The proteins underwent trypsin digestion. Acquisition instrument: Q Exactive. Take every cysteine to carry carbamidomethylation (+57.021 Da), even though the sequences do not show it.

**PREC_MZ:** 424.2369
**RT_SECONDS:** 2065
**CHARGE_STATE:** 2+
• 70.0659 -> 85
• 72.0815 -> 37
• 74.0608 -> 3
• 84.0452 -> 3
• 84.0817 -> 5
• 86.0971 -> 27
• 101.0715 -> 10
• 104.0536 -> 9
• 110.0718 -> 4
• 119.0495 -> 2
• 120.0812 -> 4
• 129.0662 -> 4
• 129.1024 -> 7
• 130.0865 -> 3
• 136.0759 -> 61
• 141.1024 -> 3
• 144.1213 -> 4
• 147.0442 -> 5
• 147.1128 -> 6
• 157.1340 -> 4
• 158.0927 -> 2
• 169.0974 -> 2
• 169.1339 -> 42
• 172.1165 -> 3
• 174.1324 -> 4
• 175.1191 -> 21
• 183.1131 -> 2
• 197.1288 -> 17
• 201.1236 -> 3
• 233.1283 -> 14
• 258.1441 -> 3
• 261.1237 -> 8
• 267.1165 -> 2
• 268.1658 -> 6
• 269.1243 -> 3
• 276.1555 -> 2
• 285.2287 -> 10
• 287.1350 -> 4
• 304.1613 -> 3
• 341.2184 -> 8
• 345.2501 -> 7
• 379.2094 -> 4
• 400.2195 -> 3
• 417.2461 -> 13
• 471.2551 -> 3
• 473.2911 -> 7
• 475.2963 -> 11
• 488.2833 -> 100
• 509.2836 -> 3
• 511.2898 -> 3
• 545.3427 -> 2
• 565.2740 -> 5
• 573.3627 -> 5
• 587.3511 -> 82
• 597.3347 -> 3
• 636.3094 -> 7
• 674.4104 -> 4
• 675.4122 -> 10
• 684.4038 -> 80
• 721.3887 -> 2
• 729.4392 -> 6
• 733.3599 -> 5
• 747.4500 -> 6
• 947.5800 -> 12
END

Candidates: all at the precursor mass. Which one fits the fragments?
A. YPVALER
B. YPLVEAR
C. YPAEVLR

A; YPVALER.

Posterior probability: 0.99
Fragment matches: Imm-P 70.0659; Imm-V 72.0815; Imm-E-H2O 84.0452; Imm-L/I 86.0971; Imm-Y 136.0759; y1-NH3 158.0927; int. PV-CO 169.1339; y1 175.1191; int. PV 197.1288; a2 233.1283; b2 261.1237; int. PVA 268.1658; y2-NH3 287.1350; y2 304.1613; y3-NH3 400.2195; y3 417.2461; y4-NH3 471.2551; y4 488.2833; y5 587.3511; y6 684.4038